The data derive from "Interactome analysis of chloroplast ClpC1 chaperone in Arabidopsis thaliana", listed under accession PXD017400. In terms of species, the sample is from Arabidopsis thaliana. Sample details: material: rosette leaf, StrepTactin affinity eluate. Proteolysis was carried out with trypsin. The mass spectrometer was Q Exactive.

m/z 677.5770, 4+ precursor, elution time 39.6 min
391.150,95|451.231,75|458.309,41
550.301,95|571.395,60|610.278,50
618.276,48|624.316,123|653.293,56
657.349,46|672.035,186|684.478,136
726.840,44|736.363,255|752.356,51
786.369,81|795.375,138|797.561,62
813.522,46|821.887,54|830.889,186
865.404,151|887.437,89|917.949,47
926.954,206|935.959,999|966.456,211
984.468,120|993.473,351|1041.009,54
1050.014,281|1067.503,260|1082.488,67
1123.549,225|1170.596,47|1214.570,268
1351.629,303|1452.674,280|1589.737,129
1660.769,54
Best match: AFNEFLDPLAHTHFTTEGEVEFR, 99%
PTMs: none
Chemical formula: C124H175N31O38
Explained intensity: 82%
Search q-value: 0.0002
Precursor neutral mass: 2706.279 Da
Residues the ladder does not order: A1-E4, G18-E19, E21-R23
Identified fragments: 935.959 [y16 2+], 993.473 [y17 2+], 1351.629 [y11], 1050.014 [y18 2+], 1452.674 [y12], 1214.570 [y10], 1067.503 [y9], 736.363 [y6], 1123.549 [y19 2+], 966.456 [y8], 926.954 [y16-H2O 2+], 830.889 [y14 2+], 865.404 [y7], 795.375 [y13 2+], 1589.737 [y13], 984.468 [y17-H2O 2+], 550.301 [y4], 887.437 [y15 2+], 786.369 [y13-H2O 2+], 451.231 [y3], 1041.009 [y18-H2O 2+], 821.887 [y14-H2O 2+], 1660.769 [y14], 657.349 [int PLAHTH], 726.840 [y12 2+]